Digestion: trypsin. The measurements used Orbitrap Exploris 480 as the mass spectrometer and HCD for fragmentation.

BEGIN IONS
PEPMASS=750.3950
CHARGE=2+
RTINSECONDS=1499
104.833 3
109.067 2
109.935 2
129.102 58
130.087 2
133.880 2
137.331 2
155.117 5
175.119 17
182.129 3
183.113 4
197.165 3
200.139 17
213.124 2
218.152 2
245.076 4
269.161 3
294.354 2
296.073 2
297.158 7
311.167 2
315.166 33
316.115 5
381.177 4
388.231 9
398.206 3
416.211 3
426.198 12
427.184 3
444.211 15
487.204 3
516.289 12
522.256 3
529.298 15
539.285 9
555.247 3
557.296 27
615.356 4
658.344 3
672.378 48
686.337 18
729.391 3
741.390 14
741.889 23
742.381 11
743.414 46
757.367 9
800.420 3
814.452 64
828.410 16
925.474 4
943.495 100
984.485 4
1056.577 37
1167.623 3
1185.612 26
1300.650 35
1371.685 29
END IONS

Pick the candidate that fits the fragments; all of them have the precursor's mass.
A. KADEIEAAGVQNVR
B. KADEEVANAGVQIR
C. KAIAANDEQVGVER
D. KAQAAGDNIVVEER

Candidate A, KADEIEAAGVQNVR. Count of matched b and y ions: 19 for A, 9 for B, 5 for C and 5 for D.

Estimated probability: 99%
Assignments: y1 (175.119), b2-H2O (182.129), b2-NH3 (183.113), b2 (200.139), internal-DE (245.076), b3-H2O (297.158), b3 (315.166), internal-ADE (316.115), y3 (388.231), a4 (416.211), b4-H2O (426.198), b4-NH3 (427.184), b4 (444.211), internal-DEIE (487.204), y4 (516.289), a5 (529.298), b5-H2O (539.285), b5 (557.296), y5 (615.356), a6 (658.344), y6 (672.378), b6 (686.337), p-H2O++ (741.390), p-H2O++ 13C (741.889), y7 (743.414), b7 (757.367), y8 (814.452), b8 (828.410), y9 (943.495), y10 (1056.577), y11 (1185.612), y12 (1300.650), y13 (1371.685)